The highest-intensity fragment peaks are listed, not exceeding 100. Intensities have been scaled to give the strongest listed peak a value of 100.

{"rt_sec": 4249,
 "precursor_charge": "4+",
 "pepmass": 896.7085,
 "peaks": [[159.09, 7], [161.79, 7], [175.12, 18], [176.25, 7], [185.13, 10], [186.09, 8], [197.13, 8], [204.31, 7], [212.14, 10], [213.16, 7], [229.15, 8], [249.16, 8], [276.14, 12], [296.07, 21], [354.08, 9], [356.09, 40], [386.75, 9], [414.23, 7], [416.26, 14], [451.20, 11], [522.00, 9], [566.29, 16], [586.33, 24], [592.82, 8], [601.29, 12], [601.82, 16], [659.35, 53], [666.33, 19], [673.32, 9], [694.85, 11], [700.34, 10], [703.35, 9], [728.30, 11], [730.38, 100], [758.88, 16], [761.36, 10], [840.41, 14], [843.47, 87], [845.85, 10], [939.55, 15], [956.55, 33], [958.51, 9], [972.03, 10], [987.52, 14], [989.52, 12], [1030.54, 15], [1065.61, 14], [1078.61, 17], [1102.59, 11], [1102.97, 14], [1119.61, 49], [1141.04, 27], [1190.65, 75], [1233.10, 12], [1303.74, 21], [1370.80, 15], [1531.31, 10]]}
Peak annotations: 175.12 -> y1; 416.26 -> y3; 659.35 -> y5; 730.38 -> y6; 843.47 -> y7; 956.55 -> y8; 1119.61 -> y9; 1190.65 -> y10; 1303.74 -> y11; 586.33 -> b6; 1030.54 -> b10; 566.29 -> b11²⁺; 601.82 -> b12²⁺; 666.33 -> b13²⁺; 694.85 -> b14²⁺; 758.88 -> b15²⁺; 840.41 -> b16²⁺; 1141.04 -> b22²⁺; 1233.10 -> b24²⁺; 1102.59 -> y9-NH3; 185.13 -> internal-AI; 186.09 -> internal-GQ; 197.13 -> internal-VP
Possible identities:
1) FPGGKVPAFETAEGQYLSESNAIAYLLANEQLR: firm, 99%
Calculated mass: 3582.7995 Da
Precursor error: +1.5 ppm
Bond coverage: 17 of 32
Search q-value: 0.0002
Protein match: Elongation factor 1-gamma (eEF1gamma, Q9NJH0)

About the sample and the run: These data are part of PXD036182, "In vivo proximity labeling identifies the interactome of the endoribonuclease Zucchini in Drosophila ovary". Source species: Drosophila melanogaster. Sample details: material: ovary; extract: streptavidin-enriched biotinylated peptides. Cleaved with trypsin. Instrument: Orbitrap Eclipse (fragmentation by HCD).